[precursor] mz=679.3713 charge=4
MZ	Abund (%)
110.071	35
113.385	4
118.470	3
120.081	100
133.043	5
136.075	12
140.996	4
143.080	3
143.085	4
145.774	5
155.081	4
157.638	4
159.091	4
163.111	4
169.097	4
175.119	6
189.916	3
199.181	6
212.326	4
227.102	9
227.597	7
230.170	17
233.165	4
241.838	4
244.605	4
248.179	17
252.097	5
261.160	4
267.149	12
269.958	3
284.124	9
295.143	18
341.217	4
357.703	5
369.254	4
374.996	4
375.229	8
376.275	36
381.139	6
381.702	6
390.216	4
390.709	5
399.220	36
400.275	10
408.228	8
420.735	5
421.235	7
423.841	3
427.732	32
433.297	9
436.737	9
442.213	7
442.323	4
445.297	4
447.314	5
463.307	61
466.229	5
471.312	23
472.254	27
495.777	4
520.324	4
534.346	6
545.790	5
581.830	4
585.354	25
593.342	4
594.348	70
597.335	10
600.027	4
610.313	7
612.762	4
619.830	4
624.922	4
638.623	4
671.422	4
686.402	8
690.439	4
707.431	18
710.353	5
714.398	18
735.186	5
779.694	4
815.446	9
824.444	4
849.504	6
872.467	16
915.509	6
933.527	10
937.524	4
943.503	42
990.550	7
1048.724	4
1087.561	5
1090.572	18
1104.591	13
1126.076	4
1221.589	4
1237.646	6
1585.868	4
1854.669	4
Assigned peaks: immonium F at 120.08, internal GP at 155.08, internal PE at 227.10, cleaved tag at 230.17, internal FL-CO at 233.17, internal FL at 261.16, internal FF-CO at 267.15, internal GPE at 284.12, internal FF at 295.14, internal LIN at 341.22, y1 at 376.28, b2 at 400.28, internal FFL at 408.23, internal FFF at 442.21, y2-H2O at 445.30, y2 at 463.31, b3 at 471.31, y7++ at 495.78, b4 at 585.35, y3 at 594.35, a5 at 686.40, y4 at 707.43, b5 at 714.40, b6 at 815.45, b7 at 872.47, y6-H2O at 915.51, y6 at 933.53, b8 at 943.50, y7 at 990.55, y8-NH3 at 1087.56, b9 at 1090.57, y8 at 1104.59, b10 at 1237.65
Peptide candidates:
* [+229.1629]-AVANETGAFFFLINGPEIMSK[+229.1629] (high, 99%)
PTMs: a TMT 6/10/11-plex tag on the N-terminus and a TMT 6/10/11-plex tag on K21
Molecular formula: C120[13C]8H198N26[15N]2O34S
Calculated mass: 2713.4555 Da
Share of listed intensity explained: 57%
Backbone bonds with an ion: 16 of 20
Observed mass: 2713.456 Da

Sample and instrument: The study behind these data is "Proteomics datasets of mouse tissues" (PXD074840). The sample was obtained from Mus musculus. Experimental condition: strain: C57BL/6N; sex: male and female mixed in TMT set. The peptides result from digestion with trypsin. The instrument was Orbitrap Exploris 240, and the fragmentation method was HCD.